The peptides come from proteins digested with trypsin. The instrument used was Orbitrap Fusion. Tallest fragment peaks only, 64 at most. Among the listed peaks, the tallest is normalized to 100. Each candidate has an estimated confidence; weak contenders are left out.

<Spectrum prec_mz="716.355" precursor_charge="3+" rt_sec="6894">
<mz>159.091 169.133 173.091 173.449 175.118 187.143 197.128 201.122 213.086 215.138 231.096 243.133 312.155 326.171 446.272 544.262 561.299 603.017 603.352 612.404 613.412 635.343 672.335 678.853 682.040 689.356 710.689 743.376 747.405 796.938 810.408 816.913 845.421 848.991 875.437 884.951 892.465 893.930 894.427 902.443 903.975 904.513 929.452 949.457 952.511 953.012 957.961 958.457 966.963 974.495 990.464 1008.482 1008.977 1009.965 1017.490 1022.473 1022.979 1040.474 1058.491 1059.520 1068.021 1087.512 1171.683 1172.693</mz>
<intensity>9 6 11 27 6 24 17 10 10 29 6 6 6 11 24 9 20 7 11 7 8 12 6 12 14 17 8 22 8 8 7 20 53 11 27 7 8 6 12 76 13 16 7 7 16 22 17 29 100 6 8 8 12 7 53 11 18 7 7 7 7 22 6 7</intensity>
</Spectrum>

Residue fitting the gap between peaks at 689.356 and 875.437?
Taking the difference yields 186.081, in agreement with tryptophan (W), residue mass 186.079.

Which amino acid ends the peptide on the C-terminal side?
Arginine (R).

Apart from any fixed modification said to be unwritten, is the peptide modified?
No, none to report.

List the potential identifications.
* LTENGFERLPDWQDALSR, 0.99

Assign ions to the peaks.
mz,ion
966.963,y16++
902.443,y15++
1017.490,y17++
845.421,y14++
215.138,b2
958.457,y16-NH3++
875.437,y7
446.272,y4
187.143,a2
743.376,y12++
1087.512,y9
816.913,y13++
561.299,y5
957.961,y16-H2O++
689.356,y6
197.128,b2-H2O
1008.977,y17-NH3++
678.853,y11++
894.427,y15-NH3++ 13C
326.171,b3-H2O
201.122,int LS
213.086,int PD
544.262,y9++
159.091,immonium W
990.464,y8
1008.482,y17-H2O++
929.452,b8-H2O
175.118,y1
893.930,y15-NH3++
672.335,y6-NH3
231.096,int TE

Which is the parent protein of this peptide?
dTDP-4-dehydrorhamnose reductase (rfbD, C0CU75, [Clostridium] asparagiforme), residues 261 to 278.